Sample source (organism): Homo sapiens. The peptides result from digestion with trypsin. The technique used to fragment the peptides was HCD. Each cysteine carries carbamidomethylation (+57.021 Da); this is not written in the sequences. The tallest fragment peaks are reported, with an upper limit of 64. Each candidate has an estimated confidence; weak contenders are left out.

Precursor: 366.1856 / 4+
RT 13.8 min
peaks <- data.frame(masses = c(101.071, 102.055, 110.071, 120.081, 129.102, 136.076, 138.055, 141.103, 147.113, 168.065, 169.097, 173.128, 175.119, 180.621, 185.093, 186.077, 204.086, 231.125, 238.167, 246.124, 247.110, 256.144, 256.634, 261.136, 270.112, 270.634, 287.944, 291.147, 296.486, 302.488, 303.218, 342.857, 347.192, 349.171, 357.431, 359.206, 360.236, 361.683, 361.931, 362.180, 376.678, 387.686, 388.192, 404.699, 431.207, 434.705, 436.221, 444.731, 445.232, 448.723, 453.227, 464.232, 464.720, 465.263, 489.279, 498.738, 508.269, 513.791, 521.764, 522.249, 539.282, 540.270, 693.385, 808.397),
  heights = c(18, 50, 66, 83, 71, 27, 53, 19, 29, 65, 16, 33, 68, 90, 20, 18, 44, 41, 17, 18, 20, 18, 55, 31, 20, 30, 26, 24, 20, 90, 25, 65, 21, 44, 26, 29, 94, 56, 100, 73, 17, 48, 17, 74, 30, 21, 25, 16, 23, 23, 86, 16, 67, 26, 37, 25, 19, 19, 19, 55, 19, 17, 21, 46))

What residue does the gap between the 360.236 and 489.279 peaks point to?
Taking the difference yields 129.043, in agreement with glutamate (E), residue mass 129.043.

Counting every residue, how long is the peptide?
It has 12 residues.

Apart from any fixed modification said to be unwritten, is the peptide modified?
No, nothing to report.

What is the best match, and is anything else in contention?
QYKHPDGFEGKR (very high)

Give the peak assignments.
a1+: 101.07
imm(E): 102.06
imm(H): 110.07
imm(F): 120.08
imm(Y): 136.08
y1+: 175.12
y3++: 180.62
b4-NH3++: 270.63
y8+++: 302.49
y2+: 303.22
y6++: 347.19
y3+: 360.24
parent-H2O++++: 361.68
parent-NH3++++: 361.93
parent-NH3++++ 13C: 362.18
b6-NH3++: 376.68
y7++: 404.70
y11+++: 445.23
y8++: 453.23
y4+: 489.28
y9++: 521.76
b4-H2O+: 539.28
y7+: 808.40

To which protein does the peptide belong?
Flavin-containing monooxygenase 2 (FMO2, Q99518), residues 175 to 186.

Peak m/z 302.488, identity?
m/z 302.488 is assigned as y8+++, that is, the last 8 residues (PDGFEGKR), charge 3+.